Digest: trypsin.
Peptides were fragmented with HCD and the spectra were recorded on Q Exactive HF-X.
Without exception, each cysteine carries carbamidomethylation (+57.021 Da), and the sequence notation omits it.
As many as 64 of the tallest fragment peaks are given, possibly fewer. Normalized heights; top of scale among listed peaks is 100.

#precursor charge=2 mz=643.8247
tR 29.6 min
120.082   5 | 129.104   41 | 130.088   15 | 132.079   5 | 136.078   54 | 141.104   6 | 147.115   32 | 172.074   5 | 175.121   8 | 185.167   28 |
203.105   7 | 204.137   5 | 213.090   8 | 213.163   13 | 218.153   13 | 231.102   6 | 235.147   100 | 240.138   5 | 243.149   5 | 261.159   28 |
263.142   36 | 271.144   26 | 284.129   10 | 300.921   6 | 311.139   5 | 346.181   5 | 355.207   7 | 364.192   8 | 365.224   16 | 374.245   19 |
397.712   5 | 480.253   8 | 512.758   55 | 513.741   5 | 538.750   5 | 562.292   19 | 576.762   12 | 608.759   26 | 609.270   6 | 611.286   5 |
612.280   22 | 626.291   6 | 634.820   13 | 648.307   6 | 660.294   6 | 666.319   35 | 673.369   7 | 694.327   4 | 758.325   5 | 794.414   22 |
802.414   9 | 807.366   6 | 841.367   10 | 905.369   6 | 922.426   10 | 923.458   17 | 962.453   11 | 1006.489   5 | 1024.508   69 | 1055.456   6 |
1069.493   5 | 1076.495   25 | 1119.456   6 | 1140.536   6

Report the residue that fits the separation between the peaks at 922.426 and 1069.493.
The gap is 147.067, which matches phenylalanine (F), residue mass 147.068.

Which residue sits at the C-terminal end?
Lysine, written K.

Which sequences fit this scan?
YVTEKGEDFAK
Match confidence: 0.99

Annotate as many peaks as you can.
120.08: immonium F; 129.10: y1-H2O; 130.09: y1-NH3; 136.08: immonium Y; 147.12: y1; 203.11: internal-TE-CO; 213.09: internal-TE-H2O; 218.15: y2; 231.10: internal-TE; 235.15: a2; 263.14: b2; 346.18: b3-H2O; 364.19: b3; 365.22: y3; 397.71: y7^2; 480.25: y4; 512.76: y9^2; 562.29: y10^2; 634.82: precursor-H2O^2; 648.31: y6-H2O; 666.32: y6; 794.41: y7; 922.43: b8; 923.46: y8; 1006.49: y9-H2O; 1024.51: y9; 1069.49: b9; 1140.54: b10
Likely interfering peptide: APDVM(ox)M(ox)SAYDR, 2+, precursor 644.28. Ions: 175.12: y1; 284.13: b3; 611.29: y5; 758.33: y6; 1119.46: y9